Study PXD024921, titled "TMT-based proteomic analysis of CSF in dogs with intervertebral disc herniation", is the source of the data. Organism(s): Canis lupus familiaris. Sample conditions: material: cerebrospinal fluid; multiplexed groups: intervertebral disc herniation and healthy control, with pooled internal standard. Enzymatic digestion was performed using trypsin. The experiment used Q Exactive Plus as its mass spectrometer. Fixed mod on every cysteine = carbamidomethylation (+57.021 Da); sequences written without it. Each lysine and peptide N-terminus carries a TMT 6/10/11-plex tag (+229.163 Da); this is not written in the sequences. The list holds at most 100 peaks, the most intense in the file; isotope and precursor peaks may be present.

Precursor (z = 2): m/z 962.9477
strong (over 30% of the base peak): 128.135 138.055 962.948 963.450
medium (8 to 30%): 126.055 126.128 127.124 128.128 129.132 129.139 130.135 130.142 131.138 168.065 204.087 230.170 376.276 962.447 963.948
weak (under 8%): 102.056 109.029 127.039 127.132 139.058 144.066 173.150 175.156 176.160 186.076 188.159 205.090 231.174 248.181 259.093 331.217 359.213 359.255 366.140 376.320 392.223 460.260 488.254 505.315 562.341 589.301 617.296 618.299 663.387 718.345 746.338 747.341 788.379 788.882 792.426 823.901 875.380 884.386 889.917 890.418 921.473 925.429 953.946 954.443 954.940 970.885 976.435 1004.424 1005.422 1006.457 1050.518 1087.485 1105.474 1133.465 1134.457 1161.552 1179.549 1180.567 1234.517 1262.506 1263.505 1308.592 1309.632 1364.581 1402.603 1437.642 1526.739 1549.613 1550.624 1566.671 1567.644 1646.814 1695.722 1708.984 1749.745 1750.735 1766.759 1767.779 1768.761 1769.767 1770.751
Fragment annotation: 376.276 -> y1 +K, 505.315 -> y2 +E, 562.341 -> y3 +G, 663.387 -> y4 +T, 792.426 -> y5 +E, 921.473 -> y6 +E, 1050.518 -> y7 +E, 1179.549 -> y8 +E, 1308.592 -> y9 +E, 1437.642 -> y10 +E, 1566.671 -> y11 +E, 359.213 -> b1 +E, 488.254 -> b2 +E, 617.296 -> b3 +E, 746.338 -> b4 +E, 875.380 -> b5 +E, 1004.424 -> b6 +E, 1133.465 -> b7 +E, 1262.506 -> b8 +E, 1549.613 -> b11 +TGE, 359.255 -> y1-NH3, 1161.552 -> y8-H2O, 331.217 -> a1, 460.260 -> a2, 589.301 -> a3, 718.345 -> a4, 1105.474 -> a7, 1234.517 -> a8, 953.946 -> prec-H2O++, 962.948 -> prec++, 102.056 -> E immonium, 230.170 -> tag ion, 126.128 -> reporter ion, 127.124 -> reporter ion, 127.132 -> reporter ion, 128.128 -> reporter ion, 128.135 -> reporter ion, 129.132 -> reporter ion, 129.139 -> reporter ion, 130.135 -> reporter ion, 130.142 -> reporter ion, 131.138 -> reporter ion, 231.174 -> tag ion 13C, 618.299 -> b3 13C, 747.341 -> b4 13C, 954.443 -> prec-H2O++ 13C, 954.940 -> prec-H2O++ 13C2, 963.450 -> prec++ 13C, 963.948 -> prec++ 13C2, 1005.422 -> b6 13C, 1263.505 -> b8 13C, 1550.624 -> b11 13C
Best hit: EEEEEEEETGEK, confident
Theoretical neutral mass: 1923.8839 Da; Error: -1.6 ppm; Bond coverage: 11 of 11; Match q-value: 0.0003; Stretches of unproven order: none